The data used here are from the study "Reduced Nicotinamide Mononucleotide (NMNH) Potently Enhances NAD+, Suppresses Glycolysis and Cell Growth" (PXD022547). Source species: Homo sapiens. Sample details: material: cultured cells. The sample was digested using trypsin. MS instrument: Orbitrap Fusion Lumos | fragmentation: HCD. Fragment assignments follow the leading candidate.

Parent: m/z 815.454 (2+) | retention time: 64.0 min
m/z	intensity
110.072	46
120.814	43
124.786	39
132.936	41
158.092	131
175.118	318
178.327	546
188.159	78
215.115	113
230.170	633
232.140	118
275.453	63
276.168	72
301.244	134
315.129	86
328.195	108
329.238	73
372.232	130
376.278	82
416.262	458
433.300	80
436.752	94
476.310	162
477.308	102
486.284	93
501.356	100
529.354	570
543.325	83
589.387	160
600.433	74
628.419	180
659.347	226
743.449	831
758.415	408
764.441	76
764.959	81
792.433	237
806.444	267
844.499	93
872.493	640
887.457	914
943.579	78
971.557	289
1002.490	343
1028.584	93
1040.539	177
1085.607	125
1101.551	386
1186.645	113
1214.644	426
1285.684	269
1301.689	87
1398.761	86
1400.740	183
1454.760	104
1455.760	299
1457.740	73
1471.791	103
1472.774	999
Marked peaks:
y1 +R: 175.12
y2 +G: 232.14
y4 +AL: 416.26
y7 +GGE: 659.35
y8 +V: 758.42
y9 +E: 887.46
y10 +D: 1002.49
y11 +V: 1101.55
b1 +[+229.1629]-V: 329.24
b2 +K[+72.0211]: 529.35
b3 +V: 628.42
b4 +D: 743.45
b5 +E: 872.49
b6 +V: 971.56
b6^2: 486.28
b7 +G: 1028.58
b8 +G: 1085.61
b9 +E: 1214.64
b10 +A: 1285.68
b11 +L: 1398.76
y1-NH3: 158.09
y2-NH3: 215.12
y3-NH3: 328.20
a1: 301.24
a2: 501.36
a3: 600.43
a5: 844.50
a9: 1186.65
parent-H2O^2: 806.44
internal GGEA: 315.13
whole tag: 230.17
Putative IDs:
#1 [+229.1629]-VK[+72.0211]VDEVGGEALGR, medium, 75%